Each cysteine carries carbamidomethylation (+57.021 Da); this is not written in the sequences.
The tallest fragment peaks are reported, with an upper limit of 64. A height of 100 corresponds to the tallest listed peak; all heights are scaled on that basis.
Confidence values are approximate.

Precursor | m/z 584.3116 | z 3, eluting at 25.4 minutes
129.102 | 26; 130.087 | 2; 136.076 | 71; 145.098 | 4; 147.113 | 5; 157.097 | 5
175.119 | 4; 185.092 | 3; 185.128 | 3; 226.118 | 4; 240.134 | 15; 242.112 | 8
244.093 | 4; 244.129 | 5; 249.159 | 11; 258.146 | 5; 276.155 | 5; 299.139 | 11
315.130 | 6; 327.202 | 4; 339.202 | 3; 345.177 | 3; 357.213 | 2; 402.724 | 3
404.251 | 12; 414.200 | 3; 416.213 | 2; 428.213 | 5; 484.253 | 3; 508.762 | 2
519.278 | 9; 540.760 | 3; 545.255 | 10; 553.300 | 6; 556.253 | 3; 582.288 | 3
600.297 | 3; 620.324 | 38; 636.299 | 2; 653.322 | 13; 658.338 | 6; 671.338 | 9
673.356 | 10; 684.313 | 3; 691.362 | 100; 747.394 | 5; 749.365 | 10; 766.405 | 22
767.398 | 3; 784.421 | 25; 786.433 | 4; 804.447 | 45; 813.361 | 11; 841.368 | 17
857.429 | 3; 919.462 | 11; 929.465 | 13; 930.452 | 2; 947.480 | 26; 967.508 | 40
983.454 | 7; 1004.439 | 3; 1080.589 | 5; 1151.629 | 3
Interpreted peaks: 147.113 = y(1)+ +K, 276.155 = y(2)+ +E, 404.251 = y(3)+ +K, 519.278 = y(4)+ +D, 620.324 = y(5)+ +T, 691.362 = y(6)+ +A, 804.447 = y(7)+ +I, 402.724 = y(7)++, 967.508 = y(8)+ +Y, 484.253 = y(8)++, 1080.589 = y(9)+ +L, 1151.629 = y(10)+ +A, 747.394 = y(13)++ +VNE, 258.146 = b(2)+ +EK, 357.213 = b(3)+ +V, 600.297 = b(5)+ +NE, 671.338 = b(6)+ +A, 784.421 = b(7)+ +L, 947.480 = b(8)+ +Y, 129.102 = y(1)-H2O+, 130.087 = y(1)-NH3+, 673.356 = y(6)-H2O+, 786.433 = y(7)-H2O+, 240.134 = b(2)-H2O+, 339.202 = b(3)-H2O+, 582.288 = b(5)-H2O+, 653.322 = b(6)-H2O+, 766.405 = b(7)-H2O+, 767.398 = b(7)-NH3+, 929.465 = b(8)-H2O+, 930.452 = b(8)-NH3+, 185.128 = internal AL, 244.093 = internal NE, 244.129 = internal DK, 315.130 = internal NEA, 345.177 = internal TDK, 414.200 = internal VNEA, 416.213 = internal ATDK, 428.213 = internal NEAL, 136.076 = immonium Y
Sequences that fit:
1. EKVNEALYIATDKEK, probability 0.99
Elemental formula: C77H127N19O27 | Share of listed intensity explained: 79% | Backbone bonds with an ion: 12 of 14 | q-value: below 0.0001 | Species: Sordaria macrospora | Measured neutral mass: 1749.913 Da
Probable co-eluting peptide: SPGLEQYAM[Oxidation]R, 2+, precursor 584.28. Ions: 175.119 = y(1)+, 185.092 = b(2)+, 242.112 = b(3)+, 556.253 = y(4)+, 684.313 = y(5)+, 983.454 = y(8)+

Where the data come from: The sample material stems from Sordaria macrospora. Proteogenomics study refining the genome annotation of the model fungus Sordaria macrospora by combining database searches, six-frame translation and de novo peptide sequencing. Wild-type mycelium was grown in different media (BMM, CM, SWG) and for different times (2 to 7 days) to cover developmental and physiological states, including detection of A-to-I RNA editing events. Experimental condition: strain: R19027 (wild type); genotype: wild type; genome: PRJNA391581; material: mycelium; time: 7 days; medium: BMM liquid medium; method: trypsin digestion, pH 8. Protease for the digest: trypsin.